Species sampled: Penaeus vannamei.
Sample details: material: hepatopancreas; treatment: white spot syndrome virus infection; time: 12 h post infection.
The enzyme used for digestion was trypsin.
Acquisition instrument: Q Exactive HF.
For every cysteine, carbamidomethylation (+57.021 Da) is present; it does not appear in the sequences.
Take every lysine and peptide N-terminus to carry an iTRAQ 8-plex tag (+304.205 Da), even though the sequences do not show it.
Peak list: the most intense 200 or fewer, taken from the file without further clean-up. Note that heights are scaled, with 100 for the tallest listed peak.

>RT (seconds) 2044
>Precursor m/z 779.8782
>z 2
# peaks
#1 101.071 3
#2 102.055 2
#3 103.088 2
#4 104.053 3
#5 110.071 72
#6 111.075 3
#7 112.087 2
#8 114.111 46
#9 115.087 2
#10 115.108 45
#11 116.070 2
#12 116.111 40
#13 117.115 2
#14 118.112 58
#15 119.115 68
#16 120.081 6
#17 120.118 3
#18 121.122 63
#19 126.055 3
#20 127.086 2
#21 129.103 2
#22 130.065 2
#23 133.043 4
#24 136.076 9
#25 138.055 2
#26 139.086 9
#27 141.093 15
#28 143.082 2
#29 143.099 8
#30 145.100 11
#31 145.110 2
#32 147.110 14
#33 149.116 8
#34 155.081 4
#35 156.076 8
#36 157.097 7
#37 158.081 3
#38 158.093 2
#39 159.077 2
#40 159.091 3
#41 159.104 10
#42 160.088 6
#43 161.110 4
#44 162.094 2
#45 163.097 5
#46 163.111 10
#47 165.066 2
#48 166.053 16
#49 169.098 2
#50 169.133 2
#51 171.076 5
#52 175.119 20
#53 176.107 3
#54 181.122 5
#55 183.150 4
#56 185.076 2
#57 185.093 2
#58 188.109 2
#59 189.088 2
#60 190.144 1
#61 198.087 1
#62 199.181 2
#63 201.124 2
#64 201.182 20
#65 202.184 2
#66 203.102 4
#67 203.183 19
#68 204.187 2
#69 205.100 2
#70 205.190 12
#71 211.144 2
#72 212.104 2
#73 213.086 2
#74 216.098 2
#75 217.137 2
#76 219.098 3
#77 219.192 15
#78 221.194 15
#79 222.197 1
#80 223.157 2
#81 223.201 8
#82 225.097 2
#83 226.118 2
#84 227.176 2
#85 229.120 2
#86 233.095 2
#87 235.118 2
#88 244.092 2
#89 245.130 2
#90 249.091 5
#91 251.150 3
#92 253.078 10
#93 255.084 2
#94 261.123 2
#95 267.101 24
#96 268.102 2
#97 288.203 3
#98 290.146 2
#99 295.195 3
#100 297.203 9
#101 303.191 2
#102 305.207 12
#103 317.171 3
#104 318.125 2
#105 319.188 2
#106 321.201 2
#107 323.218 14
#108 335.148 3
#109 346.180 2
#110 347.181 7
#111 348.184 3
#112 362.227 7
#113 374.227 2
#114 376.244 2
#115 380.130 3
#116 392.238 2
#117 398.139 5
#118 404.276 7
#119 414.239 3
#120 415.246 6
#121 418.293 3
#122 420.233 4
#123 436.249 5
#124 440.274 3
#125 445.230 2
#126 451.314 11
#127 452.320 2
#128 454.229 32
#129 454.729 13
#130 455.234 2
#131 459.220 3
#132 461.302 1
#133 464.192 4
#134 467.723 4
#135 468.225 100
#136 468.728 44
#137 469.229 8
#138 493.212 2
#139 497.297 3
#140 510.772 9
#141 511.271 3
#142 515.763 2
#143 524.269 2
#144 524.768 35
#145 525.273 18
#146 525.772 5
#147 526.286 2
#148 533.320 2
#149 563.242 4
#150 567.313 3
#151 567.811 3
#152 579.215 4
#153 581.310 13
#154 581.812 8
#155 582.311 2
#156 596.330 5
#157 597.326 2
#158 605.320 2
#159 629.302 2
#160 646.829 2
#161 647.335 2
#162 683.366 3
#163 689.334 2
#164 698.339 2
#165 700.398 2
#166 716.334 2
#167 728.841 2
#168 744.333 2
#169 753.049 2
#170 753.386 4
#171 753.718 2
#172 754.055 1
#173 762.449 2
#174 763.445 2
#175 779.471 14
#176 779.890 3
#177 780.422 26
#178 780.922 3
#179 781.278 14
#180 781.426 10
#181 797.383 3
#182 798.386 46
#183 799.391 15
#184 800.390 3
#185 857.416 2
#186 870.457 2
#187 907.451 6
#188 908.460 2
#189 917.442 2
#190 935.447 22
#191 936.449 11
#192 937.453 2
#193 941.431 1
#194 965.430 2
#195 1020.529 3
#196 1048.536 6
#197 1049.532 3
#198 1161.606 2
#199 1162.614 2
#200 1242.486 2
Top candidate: GYASDHIIMTM(+15.99) (almost certain, 98%)
Mods: oxidation on M11 | Chemical formula: C60[13C]7H107N16[15N]O21S2 | Monoisotopic mass: 1557.7474 Da | Matched intensity: 57% | Backbone bonds with an ion: 9 of 10 | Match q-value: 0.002 | Protein: Alpha-mannosidase (C7M84_021358, A0A3R7QZR3) | Peptide ends: one end was not made by the enzyme | Stretches of unproven order: Y2-A3
Ion assignments:
y1-CH4SO: 102.055
imm M: 104.053
imm H: 110.071
imm H isotope: 111.075
reporter ion: 114.111
reporter ion: 115.108
reporter ion: 116.111
reporter ion: 117.115
reporter ion: 118.112
reporter ion: 119.115
reporter ion: 120.118
reporter ion: 121.122
imm Y: 136.076
int AS: 159.077
y1: 166.053
int II-CO: 199.181
y2-CH4SO: 203.102
int MT-CO: 205.100
int IM-CO: 217.137
int II: 227.176
int MT: 233.095
int IM: 245.130
y2-H2O: 249.091
int HI: 251.150
y2: 267.101
y2 isotope: 268.102
int IMT: 346.180
b1: 362.227
y3-H2O: 380.130
y3: 398.139
b6-H2O^2+: 459.220
b6^2+: 468.225
b6^2+ isotope: 468.728
b6^2+ 2nd isotope: 469.229
y4-H2O: 493.212
a2: 497.297
b7-H2O^2+: 515.763
b7^2+: 524.768
b7^2+ isotope: 525.273
b7^2+ 2nd isotope: 525.772
b8^2+: 581.310
b8^2+ isotope: 581.812
b8^2+ 2nd isotope: 582.311
b3: 596.330
b9^2+: 646.829
b9^2+ isotope: 647.335
b4: 683.366
b5: 798.386
b5 isotope: 799.391
b5 2nd isotope: 800.390
a6: 907.451
a6 isotope: 908.460
b6-H2O: 917.442
b6: 935.447
b6 isotope: 936.449
b6 2nd isotope: 937.453
a7: 1020.529
b7: 1048.536
b7 isotope: 1049.532
b8: 1161.606
b8 isotope: 1162.614